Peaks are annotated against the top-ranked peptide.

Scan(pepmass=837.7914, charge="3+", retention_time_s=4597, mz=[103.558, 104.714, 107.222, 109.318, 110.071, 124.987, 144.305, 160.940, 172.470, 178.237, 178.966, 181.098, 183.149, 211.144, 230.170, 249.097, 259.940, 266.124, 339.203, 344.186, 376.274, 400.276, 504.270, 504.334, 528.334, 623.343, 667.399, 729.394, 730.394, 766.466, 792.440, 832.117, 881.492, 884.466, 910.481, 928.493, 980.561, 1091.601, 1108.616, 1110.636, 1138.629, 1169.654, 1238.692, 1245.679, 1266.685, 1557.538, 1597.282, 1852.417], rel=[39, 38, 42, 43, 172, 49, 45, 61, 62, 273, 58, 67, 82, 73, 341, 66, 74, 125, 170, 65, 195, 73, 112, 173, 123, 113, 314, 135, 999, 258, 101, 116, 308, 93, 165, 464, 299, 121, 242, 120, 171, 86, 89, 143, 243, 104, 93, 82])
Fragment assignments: y1+ +K[TMT6plex] = 376.274; y2+ +Q = 504.334; y3+ +Y = 667.399; y4+ +V = 766.466; y5+ +D = 881.492; y6+ +V = 980.561; y7+ +Q = 1108.616; y8+ +H = 1245.679; y8++ = 623.343; y11++ +PLQ = 792.440; b2+ +[TMT6plex]-LG = 400.276; b3+ +Q = 528.334; b5+ +SD = 730.394; b7+ +PT = 928.493; b9+ +PL = 1138.629; b10+ +Q = 1266.685; y7-NH3+ = 1091.601; b7-H2O+ = 910.481; a9+ = 1110.636; a10+ = 1238.692; precursor-NH3+++ = 832.117; internal PL-CO = 183.149; internal PL = 211.144; internal QH = 266.124; internal PLQ = 339.203; H immonium = 110.071; tag ion = 230.170
Candidates, best first:
1) [TMT6plex]-LGQSDPTPLQHQVDVYQK[TMT6plex] (confidence 99%)
Precursor error: -0.4 ppm
Share of listed intensity explained: 77%
Bond coverage: 13 of 17
Protein's organism: Felis catus
Order not fixed by the main ion series: L1-G2, S4-D5, P6-T7, P8-L9

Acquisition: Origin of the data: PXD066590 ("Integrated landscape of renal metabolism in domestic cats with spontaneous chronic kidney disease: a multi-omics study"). The sample was taken from Felis catus. Conditions of this sample: material: kidney medulla. The digestion used trypsin. What were the spectra measured on? Orbitrap Fusion Lumos.